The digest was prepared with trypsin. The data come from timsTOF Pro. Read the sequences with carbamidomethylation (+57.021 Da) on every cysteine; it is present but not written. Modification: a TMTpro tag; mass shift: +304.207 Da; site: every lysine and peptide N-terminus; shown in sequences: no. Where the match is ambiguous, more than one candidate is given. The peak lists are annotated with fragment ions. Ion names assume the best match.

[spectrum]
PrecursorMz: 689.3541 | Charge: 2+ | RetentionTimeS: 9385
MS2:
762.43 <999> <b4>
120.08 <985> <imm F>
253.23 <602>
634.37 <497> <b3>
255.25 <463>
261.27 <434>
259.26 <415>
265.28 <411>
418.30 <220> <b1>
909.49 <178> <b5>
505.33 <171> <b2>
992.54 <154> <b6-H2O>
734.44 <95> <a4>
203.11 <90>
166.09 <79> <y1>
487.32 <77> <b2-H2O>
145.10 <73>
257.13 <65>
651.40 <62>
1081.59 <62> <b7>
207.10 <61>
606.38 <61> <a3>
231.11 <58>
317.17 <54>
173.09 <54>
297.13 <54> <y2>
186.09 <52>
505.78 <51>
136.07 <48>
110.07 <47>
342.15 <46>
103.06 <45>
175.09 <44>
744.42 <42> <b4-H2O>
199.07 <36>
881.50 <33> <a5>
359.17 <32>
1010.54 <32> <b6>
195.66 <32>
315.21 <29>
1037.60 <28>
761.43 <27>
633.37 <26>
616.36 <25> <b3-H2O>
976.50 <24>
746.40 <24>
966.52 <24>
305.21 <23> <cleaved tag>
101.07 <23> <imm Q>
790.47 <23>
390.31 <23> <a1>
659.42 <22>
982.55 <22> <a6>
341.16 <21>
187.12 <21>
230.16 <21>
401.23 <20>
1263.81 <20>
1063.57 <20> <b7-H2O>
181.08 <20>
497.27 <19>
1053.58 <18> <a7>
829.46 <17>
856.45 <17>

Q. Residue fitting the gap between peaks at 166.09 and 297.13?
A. The distance between the peaks is 131.04, which fits the residue mass of methionine (M), 131.04.

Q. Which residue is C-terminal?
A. F = phenylalanine.

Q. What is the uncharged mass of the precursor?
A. 1376.694 Da, found by subtracting 1.00728 from the m/z and multiplying the difference by 2.

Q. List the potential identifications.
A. ISEQFTAMF
Estimated probability: 99%

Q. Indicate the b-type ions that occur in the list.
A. b1, b2, b3, b4, b5, b6 and b7.

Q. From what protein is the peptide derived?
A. Tubulin beta-5 chain (TUBB5, P69893), residues 381 to 389 (not unique: other genes encoding it, 13).